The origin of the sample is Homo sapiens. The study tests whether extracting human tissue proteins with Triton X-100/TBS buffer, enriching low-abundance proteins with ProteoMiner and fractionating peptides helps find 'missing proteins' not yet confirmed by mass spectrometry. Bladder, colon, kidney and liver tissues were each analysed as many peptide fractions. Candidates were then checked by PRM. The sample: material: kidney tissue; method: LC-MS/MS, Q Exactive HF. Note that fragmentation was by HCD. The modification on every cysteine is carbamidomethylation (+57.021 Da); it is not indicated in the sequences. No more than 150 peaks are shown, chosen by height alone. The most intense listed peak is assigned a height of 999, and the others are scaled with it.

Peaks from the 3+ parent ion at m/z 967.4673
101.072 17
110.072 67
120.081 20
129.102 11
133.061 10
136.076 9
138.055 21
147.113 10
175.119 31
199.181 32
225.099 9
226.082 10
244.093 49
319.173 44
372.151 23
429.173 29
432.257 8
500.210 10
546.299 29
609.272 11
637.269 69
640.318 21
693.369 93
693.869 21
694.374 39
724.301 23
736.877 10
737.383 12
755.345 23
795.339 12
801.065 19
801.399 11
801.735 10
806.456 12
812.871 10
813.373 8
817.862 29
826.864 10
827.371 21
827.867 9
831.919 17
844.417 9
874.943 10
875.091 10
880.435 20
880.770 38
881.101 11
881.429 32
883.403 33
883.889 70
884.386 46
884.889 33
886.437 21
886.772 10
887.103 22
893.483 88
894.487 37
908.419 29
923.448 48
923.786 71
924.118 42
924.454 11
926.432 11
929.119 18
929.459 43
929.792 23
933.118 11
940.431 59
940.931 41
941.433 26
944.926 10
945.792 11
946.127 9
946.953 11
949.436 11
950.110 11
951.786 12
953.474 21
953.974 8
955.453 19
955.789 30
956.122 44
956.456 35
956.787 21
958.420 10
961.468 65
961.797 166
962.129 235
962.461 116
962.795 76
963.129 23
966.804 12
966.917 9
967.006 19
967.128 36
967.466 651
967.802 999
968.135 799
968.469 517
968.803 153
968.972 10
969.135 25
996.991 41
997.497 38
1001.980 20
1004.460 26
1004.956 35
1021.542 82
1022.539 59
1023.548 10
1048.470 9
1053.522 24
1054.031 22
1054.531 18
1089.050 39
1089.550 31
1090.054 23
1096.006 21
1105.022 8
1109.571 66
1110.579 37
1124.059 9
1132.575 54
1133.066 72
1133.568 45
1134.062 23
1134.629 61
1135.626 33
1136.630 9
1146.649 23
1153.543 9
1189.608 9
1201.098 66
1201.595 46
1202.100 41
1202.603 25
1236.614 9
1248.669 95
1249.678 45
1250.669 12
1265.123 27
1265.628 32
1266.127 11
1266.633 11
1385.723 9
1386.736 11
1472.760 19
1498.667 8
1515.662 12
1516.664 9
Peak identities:
mz,ion
175.119,y(1)+
319.173,y(3)+
432.257,y(4)+
546.299,y(5)+
693.369,y(6)+
806.456,y(7)+
893.483,y(8)+
1021.542,y(9)+
1134.629,y(10)+
1248.669,y(11)+
1385.723,y(12)+
1472.760,y(13)+
736.877,y(13)++
953.474,y(18)++
996.991,y(19)++
1089.050,y(21)++
1132.575,y(22)++
1201.098,y(23)++
1236.614,y(24)++
1265.123,y(25)++
886.437,y(26)+++
929.119,y(27)+++
244.093,b(2)+
372.151,b(3)+
429.173,b(4)+
500.210,b(5)+
637.269,b(6)+
724.301,b(7)+
795.339,b(8)+
908.419,b(9)+
1515.662,b(16)+
826.864,b(17)++
883.889,b(18)++
940.431,b(19)++
1004.460,b(20)++
1124.059,y(22)-NH3++
226.082,b(2)-H2O+
817.862,b(17)-H2O++
1096.006,b(22)-NH3++
609.272,a(6)+
961.468,precursor-H2O+++
961.797,precursor-NH3+++
967.466,precursor+++
225.099,internal HS
101.072,immonium Q
110.072,immonium H
120.081,immonium F
694.374,y(6)+ isotope
737.383,y(13)++ isotope
884.386,b(18)++ isotope
884.889,b(18)++ 2nd isotope
886.772,y(26)+++ isotope
887.103,y(26)+++ 2nd isotope
894.487,y(8)+ isotope
929.459,y(27)+++ isotope
929.792,y(27)+++ 2nd isotope
940.931,b(19)++ isotope
941.433,b(19)++ 2nd isotope
953.974,y(18)++ isotope
962.129,precursor-NH3+++ isotope
962.461,precursor-NH3+++ 2nd isotope
962.795,precursor-NH3+++ 3rd isotope
967.802,precursor+++ isotope
968.135,precursor+++ 2nd isotope
968.469,precursor+++ 3rd isotope
997.497,y(19)++ isotope
1004.956,b(20)++ isotope
1022.539,y(9)+ isotope
1023.548,y(9)+ 2nd isotope
1089.550,y(21)++ isotope
1090.054,y(21)++ 2nd isotope
1135.626,y(10)+ isotope
1136.630,y(10)+ 2nd isotope
1201.595,y(23)++ isotope
1202.100,y(23)++ 2nd isotope
1202.603,y(23)++ 3rd isotope
1249.678,y(11)+ isotope
1265.628,y(25)++ isotope
1266.127,y(25)++ 2nd isotope
1266.633,y(25)++ 3rd isotope
1386.736,y(12)+ isotope
1516.664,b(16)+ isotope
Peptide call: N(deam)QQGAHSALSSASTSSHNLQSIFNIGSR
Confidence in the match: 80%
Alternative assignments: NQ(deam)QGAHSALSSASTSSHNLQSIFNIGSR, probability 20%
Localization is not certain.
Protein: Matrin-3 (MATR3, P43243)
Species: Homo sapiens